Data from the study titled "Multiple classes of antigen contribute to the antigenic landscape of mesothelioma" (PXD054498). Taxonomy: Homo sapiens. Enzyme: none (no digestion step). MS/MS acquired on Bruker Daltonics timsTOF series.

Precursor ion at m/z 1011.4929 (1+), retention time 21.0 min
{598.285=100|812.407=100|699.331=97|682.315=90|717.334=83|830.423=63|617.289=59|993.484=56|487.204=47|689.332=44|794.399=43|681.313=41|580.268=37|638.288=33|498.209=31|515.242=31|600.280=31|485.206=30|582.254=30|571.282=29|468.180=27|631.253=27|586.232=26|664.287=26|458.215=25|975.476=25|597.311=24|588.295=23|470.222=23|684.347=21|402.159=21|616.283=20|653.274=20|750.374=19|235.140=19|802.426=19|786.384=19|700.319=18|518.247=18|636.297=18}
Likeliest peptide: LTDQGTTLY
Conf.: 0.99
Competing matches: none found
Molecular formula: C44H70N10O17 | Intensity explained: 54% | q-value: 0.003 | From protein: Collagen alpha-1(XII) chain (COL12A1, Q99715) | Species: Homo sapiens
Fragment assignments: {"682.315": "y6", "458.215": "b4", "515.242": "b5", "616.283": "b6", "717.334": "b7", "830.423": "b8", "498.209": "b5-NH3", "598.285": "b6-H2O", "699.331": "b7-H2O", "700.319": "b7-NH3", "812.407": "b8-H2O", "588.295": "a6", "689.332": "a7", "802.426": "a8", "993.484": "p-H2O", "402.159": "internal TDQG"}